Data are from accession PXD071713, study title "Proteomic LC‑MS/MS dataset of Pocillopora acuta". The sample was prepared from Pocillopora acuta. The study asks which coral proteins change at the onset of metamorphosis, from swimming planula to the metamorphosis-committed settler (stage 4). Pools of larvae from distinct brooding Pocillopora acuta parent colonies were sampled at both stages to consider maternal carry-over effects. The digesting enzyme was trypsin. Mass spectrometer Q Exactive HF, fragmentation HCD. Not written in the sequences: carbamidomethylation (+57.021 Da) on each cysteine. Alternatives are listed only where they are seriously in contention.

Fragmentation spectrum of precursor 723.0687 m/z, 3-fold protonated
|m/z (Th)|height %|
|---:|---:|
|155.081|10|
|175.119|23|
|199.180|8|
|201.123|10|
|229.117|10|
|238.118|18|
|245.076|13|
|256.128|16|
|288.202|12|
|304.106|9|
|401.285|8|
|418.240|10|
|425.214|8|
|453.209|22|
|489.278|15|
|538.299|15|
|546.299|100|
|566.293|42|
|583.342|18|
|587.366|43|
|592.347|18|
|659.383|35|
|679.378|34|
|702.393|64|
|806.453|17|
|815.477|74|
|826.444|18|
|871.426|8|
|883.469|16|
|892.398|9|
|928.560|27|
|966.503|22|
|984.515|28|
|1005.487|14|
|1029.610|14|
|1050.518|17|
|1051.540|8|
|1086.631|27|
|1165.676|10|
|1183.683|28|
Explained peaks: int. PG = 155.081, y1 = 175.119, b2 = 201.123, int. LD = 229.117, int. GTP-H2O = 238.118, int. GTP = 256.128, y2 = 288.202, y3 = 401.285, a4 = 425.214, b4 = 453.209, a5 = 538.299, b5 = 566.293, y10-H2O^2+ = 583.342, y4 = 587.366, y10^2+ = 592.347, b6 = 679.378, y5 = 702.393, y6 = 815.477, b7 = 826.444, b8 = 883.469, y7 = 928.560, b9-H2O = 966.503, b9 = 984.515, y8 = 1029.610, y9 = 1086.631, y10-H2O = 1165.676, y10 = 1183.683
Matches:
1) VTDHIIFGTPGTLLDWILR: secure
PTMs: none; Chemical formula: C102H159N25O27; Mass error: +0.3 ppm